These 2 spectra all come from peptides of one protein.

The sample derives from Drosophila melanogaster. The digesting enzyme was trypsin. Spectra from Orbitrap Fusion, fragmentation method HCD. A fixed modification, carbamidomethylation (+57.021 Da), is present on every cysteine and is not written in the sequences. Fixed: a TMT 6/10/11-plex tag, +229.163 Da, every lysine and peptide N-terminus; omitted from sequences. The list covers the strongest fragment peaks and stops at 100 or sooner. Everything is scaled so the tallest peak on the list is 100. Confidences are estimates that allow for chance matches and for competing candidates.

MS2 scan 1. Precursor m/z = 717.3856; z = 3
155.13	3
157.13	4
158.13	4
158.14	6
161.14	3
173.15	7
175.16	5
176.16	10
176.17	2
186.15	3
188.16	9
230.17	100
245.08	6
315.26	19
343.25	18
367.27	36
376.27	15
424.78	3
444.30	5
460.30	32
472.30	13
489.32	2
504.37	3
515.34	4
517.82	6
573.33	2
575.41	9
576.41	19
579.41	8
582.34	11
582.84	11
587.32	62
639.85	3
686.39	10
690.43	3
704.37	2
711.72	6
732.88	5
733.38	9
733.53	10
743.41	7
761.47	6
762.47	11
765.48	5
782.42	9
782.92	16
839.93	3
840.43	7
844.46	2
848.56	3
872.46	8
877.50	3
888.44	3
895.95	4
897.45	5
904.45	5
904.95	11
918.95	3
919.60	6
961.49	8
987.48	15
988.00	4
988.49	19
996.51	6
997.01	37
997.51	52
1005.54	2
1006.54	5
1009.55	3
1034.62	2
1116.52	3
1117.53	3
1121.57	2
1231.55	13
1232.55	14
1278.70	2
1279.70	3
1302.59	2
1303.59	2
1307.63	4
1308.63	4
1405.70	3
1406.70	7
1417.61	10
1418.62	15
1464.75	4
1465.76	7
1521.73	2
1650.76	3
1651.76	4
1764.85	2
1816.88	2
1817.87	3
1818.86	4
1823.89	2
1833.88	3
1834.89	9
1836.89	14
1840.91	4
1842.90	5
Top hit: IEDVGEDEDADKK, 99%
Fragment ions: cleaved tag (230.17), a1 (315.26), b1 (343.25), y2^2 (367.27), y1 (376.27), y3^2 (424.78), a2 (444.30), y4^2 (460.30), b2 (472.30), y5^2 (517.82), y6-H2O^2 (573.33), y6^2 (582.34), y6^2+i (582.84), b3 (587.32), y7^2 (639.85), b4 (686.39), y8^2 (704.37), prec-NH3^3 (711.72), y9^2 (732.88), y9^2+i (733.38), y2 (733.53), b5 (743.41), y10^2 (782.42), y10^2+i (782.92), y11^2 (839.93), a6 (844.46), y3 (848.56), b6 (872.46), y12^2 (904.45), y12^2+i (904.95), y4 (919.60), b7 (987.48), y5 (1034.62), b8 (1116.52), b8+i (1117.53), b9 (1231.55), b9+i (1232.55), y7 (1278.70), y7+i (1279.70), b10 (1302.59), b10+i (1303.59), b11 (1417.61), b11+i (1418.62), y9 (1464.75), y9+i (1465.76)

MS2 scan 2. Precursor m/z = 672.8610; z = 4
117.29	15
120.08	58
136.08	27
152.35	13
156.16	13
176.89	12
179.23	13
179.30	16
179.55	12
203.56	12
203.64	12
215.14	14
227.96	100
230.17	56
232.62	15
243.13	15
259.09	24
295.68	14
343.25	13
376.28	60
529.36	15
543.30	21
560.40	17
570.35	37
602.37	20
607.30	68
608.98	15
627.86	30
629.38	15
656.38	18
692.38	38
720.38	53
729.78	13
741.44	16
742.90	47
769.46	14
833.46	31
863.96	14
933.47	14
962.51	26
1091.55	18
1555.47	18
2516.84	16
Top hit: TM[+15.9949]ELIEELTEDKENYK, 99%
Fragment ions: imm(Y) (136.08), int. LT (215.14), cleaved tag (230.17), int. EL (243.13), int. EE (259.09), y1 (376.28), b3-CH4SO (543.30), y5^2 (570.35), b3 (607.30), y6^2 (627.86), b4-CH4SO (656.38), y7^2 (692.38), b4 (720.38), y8^2 (742.90), b5-CH4SO (769.46), b5 (833.46), y10^2 (863.96), b6 (962.51), b7 (1091.55)

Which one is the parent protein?
Heat shock protein 83 (Hsp83, P02828).

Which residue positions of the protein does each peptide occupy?
IEDVGEDEDADKK (243-255), TMELIEELTEDKENYK (405-420).

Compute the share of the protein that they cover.
29/717 residues (4%).